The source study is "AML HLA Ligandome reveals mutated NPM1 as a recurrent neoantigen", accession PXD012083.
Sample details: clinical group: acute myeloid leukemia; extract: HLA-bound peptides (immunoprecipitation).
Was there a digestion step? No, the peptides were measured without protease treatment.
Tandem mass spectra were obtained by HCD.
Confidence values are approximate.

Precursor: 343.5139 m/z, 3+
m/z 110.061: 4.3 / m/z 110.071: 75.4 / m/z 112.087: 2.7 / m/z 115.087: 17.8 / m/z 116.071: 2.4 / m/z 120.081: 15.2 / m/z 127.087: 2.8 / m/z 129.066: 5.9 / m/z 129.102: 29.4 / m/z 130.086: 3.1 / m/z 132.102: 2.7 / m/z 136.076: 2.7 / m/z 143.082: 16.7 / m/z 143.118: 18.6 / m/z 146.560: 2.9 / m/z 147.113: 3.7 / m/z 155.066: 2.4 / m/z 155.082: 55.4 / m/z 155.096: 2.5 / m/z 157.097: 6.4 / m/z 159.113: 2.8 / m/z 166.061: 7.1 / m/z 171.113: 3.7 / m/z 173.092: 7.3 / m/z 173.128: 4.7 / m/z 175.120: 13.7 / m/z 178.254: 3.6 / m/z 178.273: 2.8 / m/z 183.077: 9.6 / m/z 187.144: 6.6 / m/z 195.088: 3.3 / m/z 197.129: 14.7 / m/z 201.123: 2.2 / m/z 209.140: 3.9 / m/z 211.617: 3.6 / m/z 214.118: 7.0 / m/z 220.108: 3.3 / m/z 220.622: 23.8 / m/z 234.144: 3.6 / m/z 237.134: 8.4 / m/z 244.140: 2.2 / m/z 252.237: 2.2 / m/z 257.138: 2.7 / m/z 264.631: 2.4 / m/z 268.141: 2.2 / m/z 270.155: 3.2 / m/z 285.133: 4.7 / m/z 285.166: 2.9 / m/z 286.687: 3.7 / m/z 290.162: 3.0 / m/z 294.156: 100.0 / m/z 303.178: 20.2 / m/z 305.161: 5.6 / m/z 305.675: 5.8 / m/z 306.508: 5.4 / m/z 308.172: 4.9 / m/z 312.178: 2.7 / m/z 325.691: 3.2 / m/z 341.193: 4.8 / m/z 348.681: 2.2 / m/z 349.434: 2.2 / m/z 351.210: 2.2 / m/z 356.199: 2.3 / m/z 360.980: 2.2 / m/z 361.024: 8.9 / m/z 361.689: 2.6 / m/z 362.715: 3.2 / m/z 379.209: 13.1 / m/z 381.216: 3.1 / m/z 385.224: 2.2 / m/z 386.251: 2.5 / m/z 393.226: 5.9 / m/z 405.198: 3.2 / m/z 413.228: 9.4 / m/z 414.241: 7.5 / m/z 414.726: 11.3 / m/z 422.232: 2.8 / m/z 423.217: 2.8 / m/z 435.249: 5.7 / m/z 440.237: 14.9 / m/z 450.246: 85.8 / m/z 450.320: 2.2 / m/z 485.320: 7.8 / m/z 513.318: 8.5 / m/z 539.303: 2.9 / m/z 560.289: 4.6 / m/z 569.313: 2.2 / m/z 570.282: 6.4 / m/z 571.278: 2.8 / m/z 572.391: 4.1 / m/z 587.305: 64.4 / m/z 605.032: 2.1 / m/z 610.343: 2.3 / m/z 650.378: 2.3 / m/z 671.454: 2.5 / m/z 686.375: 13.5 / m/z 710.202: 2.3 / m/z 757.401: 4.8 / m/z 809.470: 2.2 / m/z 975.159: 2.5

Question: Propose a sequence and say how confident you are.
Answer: EAAAVHGARF (prob. 0.99)

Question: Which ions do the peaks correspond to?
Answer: 110.07 [imm(H)]; 112.09 [imm(R-NH3)]; 115.09 [internal AA-CO]; 120.08 [imm(F)]; 129.07 [internal GA]; 143.08 [internal AA]; 143.12 [internal AV-CO]; 171.11 [internal AV]; 173.09 [a(2)]; 183.08 [b(2)-H2O]; 195.09 [internal HG]; 209.14 [internal VH-CO]; 214.12 [internal AAA]; 237.13 [internal VH]; 285.17 [internal GAR]; 294.16 [y(5)++]; 305.16 [y(2)-NH3]; 308.17 [internal AVH]; 379.21 [y(7)++]; 393.23 [y(3)]; 414.73 [y(8)++]; 450.25 [y(4)]; 570.28 [y(5)-NH3]; 587.31 [y(5)]; 686.38 [y(6)]

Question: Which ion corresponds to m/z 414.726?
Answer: The peak at m/z 414.726 belongs to y(8)++, i.e. the last 8 residues (AAVHGARF), charge 2+.

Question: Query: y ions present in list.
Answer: y3, y4, y5, y6, y7 and y8.

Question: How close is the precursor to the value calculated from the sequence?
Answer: Compared with the calculated m/z (343.5139), the error amounts to -0.1 ppm.

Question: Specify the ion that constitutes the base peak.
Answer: Identity of m/z 294.156: y(5)++ - the last 5 residues (HGARF), charge 2+.